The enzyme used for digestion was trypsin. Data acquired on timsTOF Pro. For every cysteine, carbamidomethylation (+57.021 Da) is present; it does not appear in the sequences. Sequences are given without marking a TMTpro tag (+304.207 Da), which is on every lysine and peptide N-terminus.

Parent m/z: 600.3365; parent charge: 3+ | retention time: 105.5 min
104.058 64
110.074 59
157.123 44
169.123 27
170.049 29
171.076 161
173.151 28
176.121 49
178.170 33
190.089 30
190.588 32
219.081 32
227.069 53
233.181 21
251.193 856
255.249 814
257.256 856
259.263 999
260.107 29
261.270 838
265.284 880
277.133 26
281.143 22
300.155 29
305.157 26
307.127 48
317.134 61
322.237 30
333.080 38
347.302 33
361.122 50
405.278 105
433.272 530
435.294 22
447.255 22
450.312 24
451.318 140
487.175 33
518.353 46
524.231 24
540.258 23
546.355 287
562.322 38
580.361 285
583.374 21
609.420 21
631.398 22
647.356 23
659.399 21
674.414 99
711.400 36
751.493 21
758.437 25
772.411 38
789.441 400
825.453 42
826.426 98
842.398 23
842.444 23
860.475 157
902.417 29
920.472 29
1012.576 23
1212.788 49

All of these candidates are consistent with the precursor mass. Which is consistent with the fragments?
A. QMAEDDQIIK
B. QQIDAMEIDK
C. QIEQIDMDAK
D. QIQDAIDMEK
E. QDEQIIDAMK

(D)

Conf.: very high, 99%
Fragment annotation:
m/z 433.272: b1
m/z 789.441: b4
m/z 546.355: b2
m/z 580.361: y2
m/z 860.475: b5
m/z 451.318: y1
m/z 405.278: a1
m/z 674.414: b3
m/z 826.426: y4
m/z 772.411: b4-NH3
m/z 711.400: y3
m/z 300.155: internal DAI